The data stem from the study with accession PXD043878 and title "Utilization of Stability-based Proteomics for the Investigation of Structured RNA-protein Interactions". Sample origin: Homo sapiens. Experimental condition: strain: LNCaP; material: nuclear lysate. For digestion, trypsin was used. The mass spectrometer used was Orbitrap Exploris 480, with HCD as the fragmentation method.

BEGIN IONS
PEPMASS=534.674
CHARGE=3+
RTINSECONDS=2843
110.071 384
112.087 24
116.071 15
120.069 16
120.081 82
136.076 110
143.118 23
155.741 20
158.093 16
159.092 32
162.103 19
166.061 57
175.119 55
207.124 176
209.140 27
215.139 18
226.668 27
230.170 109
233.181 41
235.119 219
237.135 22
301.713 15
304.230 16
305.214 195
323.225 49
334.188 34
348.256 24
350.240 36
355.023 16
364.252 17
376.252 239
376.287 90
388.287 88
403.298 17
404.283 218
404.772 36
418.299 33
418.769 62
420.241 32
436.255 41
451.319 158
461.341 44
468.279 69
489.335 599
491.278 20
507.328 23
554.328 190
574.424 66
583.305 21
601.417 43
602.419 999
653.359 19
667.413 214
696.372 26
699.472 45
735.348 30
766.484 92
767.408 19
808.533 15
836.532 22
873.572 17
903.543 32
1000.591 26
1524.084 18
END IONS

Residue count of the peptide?
9 residues long.

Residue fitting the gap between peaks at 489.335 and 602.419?
The difference is 113.084, which corresponds to leucine or isoleucine (L/I), residue mass 113.084.

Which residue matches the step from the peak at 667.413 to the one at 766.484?
A gap of 99.071 fits valine (V), residue mass 99.068.

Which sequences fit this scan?
[TMTpro]-ALLPHVLCK[TMTpro], probability 0.99

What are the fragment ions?
y1 (451.319); y2 (554.328); y3 (667.413); y4 (766.484); y5 (903.543); y6 (1000.591); b1 (376.252); b2 (489.335); b3 (602.419); b4 (699.472); b5 (836.532); b5^2 (418.769); a1 (348.256); a2 (461.341); a3 (574.424); a5 (808.533); internal PH-CO (207.124); internal HV-CO (209.140); internal PH (235.119); internal HV (237.135); internal PHV (334.188); immonium H (110.071); cleaved tag (305.214)

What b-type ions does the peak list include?
b1, b2, b3, b4 and b5.

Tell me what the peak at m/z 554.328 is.
m/z 554.328, ion y2, the last 2 residues (CK), charge 1+.

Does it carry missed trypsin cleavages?
Missed sites: 0.